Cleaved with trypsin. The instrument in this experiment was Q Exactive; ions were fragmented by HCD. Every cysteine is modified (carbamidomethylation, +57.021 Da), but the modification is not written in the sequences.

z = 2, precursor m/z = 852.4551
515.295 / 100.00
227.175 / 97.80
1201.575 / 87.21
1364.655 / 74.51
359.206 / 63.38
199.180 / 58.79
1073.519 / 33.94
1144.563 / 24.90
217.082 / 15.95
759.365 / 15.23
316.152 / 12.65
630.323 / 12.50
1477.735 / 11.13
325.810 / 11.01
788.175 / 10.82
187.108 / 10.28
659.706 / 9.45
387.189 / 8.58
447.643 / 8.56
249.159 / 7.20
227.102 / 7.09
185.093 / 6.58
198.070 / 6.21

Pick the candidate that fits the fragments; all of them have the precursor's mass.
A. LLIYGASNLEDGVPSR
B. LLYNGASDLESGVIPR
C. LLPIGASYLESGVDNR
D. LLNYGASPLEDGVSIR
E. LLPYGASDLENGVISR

A
b and y ions matched to peaks: 10 for A, 2 for B, 2 for C, 2 for D and 2 for E.

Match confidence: 0.99
Matched peaks:
185.093,internal PS
199.180,a2
227.175,b2
359.206,y3
515.295,y5
630.323,y6
759.365,y7
1073.519,y10
1144.563,y11
1201.575,y12
1364.655,y13
1477.735,y14